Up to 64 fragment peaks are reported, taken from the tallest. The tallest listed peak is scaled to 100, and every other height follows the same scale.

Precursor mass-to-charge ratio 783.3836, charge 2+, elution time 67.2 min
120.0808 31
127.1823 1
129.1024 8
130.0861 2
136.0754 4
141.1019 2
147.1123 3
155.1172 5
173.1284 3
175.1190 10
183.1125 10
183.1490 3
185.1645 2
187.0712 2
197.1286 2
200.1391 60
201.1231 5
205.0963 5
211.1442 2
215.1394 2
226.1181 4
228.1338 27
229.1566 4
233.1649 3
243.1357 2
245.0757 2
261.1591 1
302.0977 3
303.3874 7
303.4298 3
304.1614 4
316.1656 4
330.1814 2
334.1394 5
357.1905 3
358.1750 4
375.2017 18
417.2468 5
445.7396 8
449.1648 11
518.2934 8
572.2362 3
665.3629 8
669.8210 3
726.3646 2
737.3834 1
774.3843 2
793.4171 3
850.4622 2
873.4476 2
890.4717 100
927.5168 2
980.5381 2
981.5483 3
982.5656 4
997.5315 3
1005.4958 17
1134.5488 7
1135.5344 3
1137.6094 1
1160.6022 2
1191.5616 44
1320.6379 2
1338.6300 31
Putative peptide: NIFGEDPQFTIER
Est. probability: 50%
Next best: NLFGEDPQFTIER 50%
I/L variants: identical fragment masses.
Neutral mass: 1564.753 Da
Peaks accounted for for the first candidate:
y1 +R	175.1190
y2 +E	304.1614
y3 +I	417.2468
y4 +T	518.2934
y5 +F	665.3629
y6 +Q	793.4171
y7 +P	890.4717
y7^2+	445.7396
y8 +D	1005.4958
y9 +E	1134.5488
y10 +G	1191.5616
y11 +F	1338.6300
y11^2+	669.8210
y12^2+ +I	726.3646
b2 +NI	228.1338
b3 +F	375.2017
y7-NH3	873.4476
b3-H2O	357.1905
b3-NH3	358.1750
a2	200.1391
precursor-H2O^2+	774.3843
int GE	187.0712
int TI-H2O	197.1286
int FG	205.0963
int TI	215.1394
int PQ	226.1181
int IF-CO	233.1649
int IE	243.1357
int ED	245.0757
int IF	261.1591
int GED	302.0977
int FGE	334.1394
int FGED	449.1648
imm. F	120.0808

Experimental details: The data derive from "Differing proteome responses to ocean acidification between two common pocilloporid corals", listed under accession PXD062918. Organism(s): Stylophora pistillata. The study asks how two pocilloporid corals, Stylophora pistillata and Pocillopora damicornis, adjust their proteomes to ocean acidification. Colonies were kept for about two months in seawater at control (~480 ppm), moderate (~940 ppm) or high (~2800 ppm) pCO2, and whole-body tissue was analysed by label-free quantitative proteomics with three or more replicates per species and treatment. Conditions of this sample: material: whole body tissue; treatment: seawater pCO2 ~480 ppm (control); time: 62 days; medium: seawater at 28 C; method: Q Exactive HF, label-free. Peptides were generated by digestion with trypsin. Which fragmentation method? HCD.